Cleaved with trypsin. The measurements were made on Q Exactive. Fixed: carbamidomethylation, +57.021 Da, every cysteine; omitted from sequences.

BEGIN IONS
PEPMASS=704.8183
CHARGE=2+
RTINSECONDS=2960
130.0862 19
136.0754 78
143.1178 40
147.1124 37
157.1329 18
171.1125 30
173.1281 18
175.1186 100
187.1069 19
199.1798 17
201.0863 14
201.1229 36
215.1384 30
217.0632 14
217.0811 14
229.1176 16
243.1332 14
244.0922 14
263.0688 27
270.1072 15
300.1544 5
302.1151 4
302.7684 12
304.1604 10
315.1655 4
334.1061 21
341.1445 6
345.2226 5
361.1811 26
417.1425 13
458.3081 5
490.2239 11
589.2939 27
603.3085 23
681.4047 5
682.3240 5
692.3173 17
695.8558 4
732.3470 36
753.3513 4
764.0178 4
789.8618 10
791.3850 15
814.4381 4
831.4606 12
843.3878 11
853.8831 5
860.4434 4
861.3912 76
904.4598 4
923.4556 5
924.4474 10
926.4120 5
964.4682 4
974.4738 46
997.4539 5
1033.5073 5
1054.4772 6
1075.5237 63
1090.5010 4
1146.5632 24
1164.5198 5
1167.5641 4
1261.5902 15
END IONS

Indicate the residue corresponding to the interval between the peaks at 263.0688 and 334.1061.
A gap of 71.0373 fits alanine (A), residue mass 71.0371.

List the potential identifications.
M[Oxidation]N[Deamidated]ATLEELEGER
ID confidence: near certain, 99%
Not ruled out: nothing close

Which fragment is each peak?
175.12 = y1, 215.14 = internal-TL, 243.13 = internal-LE, 263.07 = b2, 270.11 = b3-CH4SO, 300.15 = internal-LEG, 304.16 = y2, 334.11 = b3, 361.18 = y3, 417.14 = b4-H2O, 490.22 = y4, 603.31 = y5, 732.35 = y6, 843.39 = y7-H2O, 861.39 = y7, 974.47 = y8, 1075.52 = y9, 1146.56 = y10, 1261.59 = y11

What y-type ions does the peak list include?
y1, y2, y3, y4, y5, y6, y7, y8, y9, y10 and y11.